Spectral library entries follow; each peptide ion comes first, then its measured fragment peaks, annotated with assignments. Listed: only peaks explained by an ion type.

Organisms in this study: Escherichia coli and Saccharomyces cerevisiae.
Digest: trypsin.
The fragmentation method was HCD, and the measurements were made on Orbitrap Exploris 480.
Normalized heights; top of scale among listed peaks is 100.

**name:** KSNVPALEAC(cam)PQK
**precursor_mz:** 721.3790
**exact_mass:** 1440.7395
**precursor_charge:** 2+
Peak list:
129.10	25% (y(1)-H2O)
130.09	2% (y(1)-NH3)
133.04	3% (Imm-C(cam))
147.11	5% (y(1))
169.10	2% (PA internal)
186.12	4% (NV-CO internal)
198.12	7% (b(2)-H2O)
202.08	8% (SN internal)
214.12	2% (NV internal)
216.13	5% (b(2))
226.12	11% (PQ internal)
258.14	2% (y(2)-NH3)
275.17	2% (y(2))
282.18	2% (PAL internal)
301.15	9% (SNV internal)
312.17	2% (b(3)-H2O)
313.15	7% (b(3)-NH3)
330.18	5% (b(3))
354.21	3% (y(3)-H2O)
355.20	3% (y(3)-NH3)
372.22	29% (y(3))
401.25	27% (a(4))
411.23	12% (b(4)-H2O)
412.22	12% (b(4)-NH3)
429.25	21% (b(4))
482.26	3% (PALEA internal)
507.26	4% (y(9)++)
514.25	2% (y(4)-H2O)
515.23	2% (y(4)-NH3)
532.26	10% (y(4))
603.29	10% (y(5))
642.29	11% (PALEAC(cam) internal)
710.42	3% (b(7))
712.37	3% (parent-H2O++)
712.87	5% (parent-NH3++)
732.34	7% (y(6))
839.47	3% (b(8))
845.42	5% (y(7))
910.50	4% (b(9))
916.45	5% (y(8))
996.49	4% (y(9)-NH3)
1013.51	100% (y(9))
1053.51	2% (b(10)-NH3)
1070.52	10% (b(10))
1112.58	4% (y(10))
1226.62	6% (y(11))
1295.63	2% (b(12))
1313.65	11% (y(12))
Posterior probability: 99%

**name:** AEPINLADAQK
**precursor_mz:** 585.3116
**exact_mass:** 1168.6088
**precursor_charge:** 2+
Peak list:
129.10	13% (y(1)-H2O)
130.09	7% (y(1)-NH3)
147.11	15% (y(1))
173.09	52% (a(2))
201.09	33% (b(2))
258.15	6% (y(2)-NH3)
275.17	9% (y(2))
298.14	4% (b(3))
325.19	29% (PIN internal)
329.18	5% (y(3)-NH3)
341.22	8% (INL internal)
346.21	21% (y(3))
414.20	5% (NLAD internal)
438.28	10% (PINL internal)
443.23	4% (y(4)-H2O)
461.24	15% (y(4))
476.76	6% (y(9)-NH3++)
485.28	61% (y(9)++)
532.27	31% (y(5))
624.34	9% (PINLAD internal)
645.35	23% (y(6))
742.37	14% (y(7)-NH3)
759.40	100% (y(7))
872.48	30% (y(8))
969.54	40% (y(9))
Posterior probability: 99%

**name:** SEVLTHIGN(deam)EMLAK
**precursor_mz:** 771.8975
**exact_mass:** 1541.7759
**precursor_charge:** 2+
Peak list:
129.10	39% (y(1)-H2O)
130.09	31% (y(1)-NH3)
147.11	54% (y(1))
189.09	22% (a(2))
200.14	10% (y(2)-H2O)
215.14	7% (LT internal)
217.08	100% (b(2))
218.15	61% (y(2))
223.15	6% (HI-CO internal)
239.11	11% (TH internal)
251.15	9% (HI internal)
314.21	6% (y(3)-NH3)
316.15	89% (b(3))
331.23	21% (y(3))
352.20	9% (LTH internal)
429.24	13% (b(4))
462.27	8% (y(4))
507.26	31% (y(9)++)
512.27	8% (b(5)-H2O)
530.29	9% (b(5))
541.26	6% (b(10)++)
557.78	23% (y(10)++)
591.31	19% (y(5))
614.33	20% (y(11)++)
639.35	13% (a(6))
649.33	19% (b(6)-H2O)
663.85	16% (y(12)++)
667.34	25% (b(6))
762.89	7% (parent-H2O++)
763.37	87% (y(7))
780.43	22% (b(7))
876.45	42% (y(8))
952.47	11% (b(9))
996.48	6% (y(9)-NH3)
1013.51	53% (y(9))
1081.52	45% (b(10))
1114.56	54% (y(10))
1184.56	6% (a(11))
1212.56	42% (b(11))
1227.64	21% (y(11))
1325.65	22% (b(12))
1396.69	14% (b(13))
Posterior probability: 98%

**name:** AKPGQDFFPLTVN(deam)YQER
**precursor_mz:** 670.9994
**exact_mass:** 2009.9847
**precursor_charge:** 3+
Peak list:
120.08	76% (Imm-F)
175.12	14% (y(1))
200.14	13% (b(2))
283.14	11% (PGQ internal)
294.18	18% (PLT-H2O internal)
312.19	8% (PLT internal)
398.17	22% (PGQD internal)
432.22	8% (y(3))
595.28	58% (y(4))
710.31	100% (y(5))
809.38	42% (y(6))
891.44	33% (b(8))
910.43	54% (y(7))
Posterior probability: 99%